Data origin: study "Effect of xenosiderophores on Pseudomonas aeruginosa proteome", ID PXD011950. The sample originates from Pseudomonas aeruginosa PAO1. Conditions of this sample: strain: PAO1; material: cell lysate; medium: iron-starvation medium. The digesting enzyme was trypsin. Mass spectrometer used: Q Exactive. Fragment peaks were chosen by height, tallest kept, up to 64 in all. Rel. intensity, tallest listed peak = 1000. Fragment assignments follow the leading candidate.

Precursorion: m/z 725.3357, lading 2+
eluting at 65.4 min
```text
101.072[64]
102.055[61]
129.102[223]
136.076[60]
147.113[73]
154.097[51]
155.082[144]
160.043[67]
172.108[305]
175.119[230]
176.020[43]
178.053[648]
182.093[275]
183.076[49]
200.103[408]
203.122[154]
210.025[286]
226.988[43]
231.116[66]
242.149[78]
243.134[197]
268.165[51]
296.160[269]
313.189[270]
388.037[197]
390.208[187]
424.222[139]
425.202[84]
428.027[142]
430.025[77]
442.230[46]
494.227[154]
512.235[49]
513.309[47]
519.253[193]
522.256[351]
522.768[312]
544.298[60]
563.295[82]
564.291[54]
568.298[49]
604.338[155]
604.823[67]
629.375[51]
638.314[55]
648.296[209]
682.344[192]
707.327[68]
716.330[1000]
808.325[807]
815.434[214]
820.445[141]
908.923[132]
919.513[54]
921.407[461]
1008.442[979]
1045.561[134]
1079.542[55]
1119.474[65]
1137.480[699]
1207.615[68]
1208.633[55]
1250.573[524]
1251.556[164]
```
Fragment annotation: 101.072 [a1], 102.055 [imm E], 172.108 [a2], 175.119 [y1], 182.093 [b2-H2O], 183.076 [b2-NH3], 200.103 [b2], 243.134 [int. LE], 296.160 [b3-NH3], 313.189 [b3], 390.208 [y3], 424.222 [b4-H2O], 425.202 [b4-NH3], 442.230 [b4], 512.235 [b5-NH3], 519.253 [y4], 648.296 [y5], 716.330 [precursor-H2O 2+], 808.325 [y6], 921.407 [y7], 1008.442 [y8], 1119.474 [y9-H2O], 1137.480 [y9], 1250.573 [y10]
Leading candidate: QALESLC[+57.0215]EESQR, probability 99%
Modified residues: carbamidomethylation on C7 | Molecular formula: C57H96N18O24S | Monoisotopic mass: 1448.6566 Da | Intensity explained: 60% | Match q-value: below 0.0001 | Source protein: Probable non-ribosomal peptide synthetase (PA2402, Q9I179) | Neutral mass: 1448.657 Da